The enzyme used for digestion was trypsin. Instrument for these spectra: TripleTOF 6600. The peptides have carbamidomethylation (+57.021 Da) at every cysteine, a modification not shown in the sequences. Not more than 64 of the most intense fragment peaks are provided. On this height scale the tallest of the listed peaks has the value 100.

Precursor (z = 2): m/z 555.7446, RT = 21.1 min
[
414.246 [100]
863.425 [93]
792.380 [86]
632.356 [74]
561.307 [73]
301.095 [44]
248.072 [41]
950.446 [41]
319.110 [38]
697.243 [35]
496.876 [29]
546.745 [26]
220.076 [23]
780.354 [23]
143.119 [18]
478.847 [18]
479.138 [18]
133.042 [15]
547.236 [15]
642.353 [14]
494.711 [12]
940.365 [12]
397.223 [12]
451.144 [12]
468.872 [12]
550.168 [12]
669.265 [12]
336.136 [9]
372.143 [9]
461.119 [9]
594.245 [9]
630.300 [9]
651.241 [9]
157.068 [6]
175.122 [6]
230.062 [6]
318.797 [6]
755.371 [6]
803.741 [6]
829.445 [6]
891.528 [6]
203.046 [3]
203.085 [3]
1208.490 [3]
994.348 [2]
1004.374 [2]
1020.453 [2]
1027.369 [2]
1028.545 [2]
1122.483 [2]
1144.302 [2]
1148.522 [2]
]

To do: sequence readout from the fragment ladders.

Neutral precursor mass: 1109.475 Da, from m/z 555.7446 at charge 2+.

Series: y; read from: C-terminus; start: water plus a proton (19.018):
y? 414.246: +395.228 = residues not identified by this step
y? 561.307: +147.061 = F
y? 632.356: +71.049 = A
y? 792.380: +160.024 = C(+57.02)
y? 863.425: +71.045 = A
y? 950.446: +87.021 = S
Remaining mass between the last y ion and MH+: 160.04 = C(+57.02)

From the N-terminus, the b series, with one proton (1.007) as its origin:
b2 248.072: +247.065 = a gap, perhaps C(+57.02) + S
b3 319.110: +71.038 = A
b4 479.138: +160.028 = C(+57.02)
b5 550.168: +71.030 = A
b6 697.243: +147.075 = F
Last b ion to MH+ minus water: 395.23 = residues not identified by this step

Sequence with mass gaps: CSACAF[gap 395.228].

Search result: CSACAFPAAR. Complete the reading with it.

PAAR weighs 395.228, for the gap of 395.228.
The whole peptide comes to 1109.475 Da, against 1109.475 measured.

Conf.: 0.99
Annotated peaks: 133.042 is a1, 220.076 is a2, 230.062 is b2-H2O, 248.072 is b2, 301.095 is b3-H2O, 319.110 is b3, 397.223 is y4-NH3, 414.246 is y4, 451.144 is a4, 461.119 is b4-H2O, 479.138 is b4, 546.745 is precursor-H2O²⁺, 547.236 is precursor-NH3²⁺, 550.168 is b5, 561.307 is y5, 632.356 is y6, 697.243 is b6, 792.380 is y7, 863.425 is y8, 950.446 is y9